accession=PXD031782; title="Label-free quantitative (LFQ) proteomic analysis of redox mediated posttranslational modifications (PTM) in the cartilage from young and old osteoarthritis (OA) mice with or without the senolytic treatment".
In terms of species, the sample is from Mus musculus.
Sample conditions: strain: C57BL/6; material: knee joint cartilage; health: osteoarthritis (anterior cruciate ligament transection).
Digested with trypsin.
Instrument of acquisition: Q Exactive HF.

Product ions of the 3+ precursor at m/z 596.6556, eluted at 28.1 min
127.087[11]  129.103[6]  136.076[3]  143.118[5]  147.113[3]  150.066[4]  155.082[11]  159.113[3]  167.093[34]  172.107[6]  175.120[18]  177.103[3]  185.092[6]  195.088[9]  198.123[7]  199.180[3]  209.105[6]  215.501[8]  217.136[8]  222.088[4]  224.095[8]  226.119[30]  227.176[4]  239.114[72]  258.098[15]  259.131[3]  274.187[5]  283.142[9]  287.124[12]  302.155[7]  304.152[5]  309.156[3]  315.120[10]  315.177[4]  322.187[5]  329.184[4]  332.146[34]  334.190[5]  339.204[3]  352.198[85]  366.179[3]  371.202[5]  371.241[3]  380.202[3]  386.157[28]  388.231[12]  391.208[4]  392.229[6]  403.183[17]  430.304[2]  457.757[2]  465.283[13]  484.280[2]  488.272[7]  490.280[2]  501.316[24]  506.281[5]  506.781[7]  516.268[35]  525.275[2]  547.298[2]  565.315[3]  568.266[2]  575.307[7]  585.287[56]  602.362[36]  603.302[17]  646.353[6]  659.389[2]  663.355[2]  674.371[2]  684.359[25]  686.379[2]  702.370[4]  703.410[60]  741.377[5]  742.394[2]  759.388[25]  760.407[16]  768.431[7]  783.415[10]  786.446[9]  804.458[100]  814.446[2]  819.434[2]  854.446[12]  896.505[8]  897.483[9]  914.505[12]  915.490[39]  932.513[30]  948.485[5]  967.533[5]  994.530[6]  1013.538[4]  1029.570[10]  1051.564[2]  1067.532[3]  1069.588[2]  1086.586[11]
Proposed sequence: [Carbamidomethyl]-HHALSVGPQTTTLNVR (prob. 80%); else H[Carbamidomethyl]HALSVGPQTTTLNVR (prob. 5%)
Protein: Collagen alpha-1(XII) chain (Col12a1, Q60847)
Position in protein: 377-392
Species: Mus musculus
Fragment ions for the first candidate:
127.087 → GP-CO internal
155.082 → GP internal
167.093 → a1
175.120 → y1
195.088 → b1
198.123 → PQ-CO internal
209.105 → HA internal
226.119 → PQ internal
274.187 → y2
283.142 → GPQ internal
302.155 → b5^2+
304.152 → a2
322.187 → HAL internal
329.184 → TLN internal
332.146 → b2
371.202 → y3-NH3
380.202 → b7^2+
388.231 → y3
403.183 → b3
457.757 → y8-H2O^2+
488.272 → a4
501.316 → y4
506.281 → y9-H2O^2+
506.781 → y9-NH3^2+
516.268 → b4
575.307 → a5
585.287 → b5-H2O
602.362 → y5
603.302 → b5
674.371 → a6
684.359 → b6-H2O
686.379 → y6-NH3
702.370 → b6
703.410 → y6
741.377 → b7-H2O
759.388 → b7
786.446 → y7-H2O
804.458 → y7
914.505 → y8-H2O
915.490 → y8-NH3
932.513 → y8
1029.570 → y9
1067.532 → b10-H2O
1086.586 → y10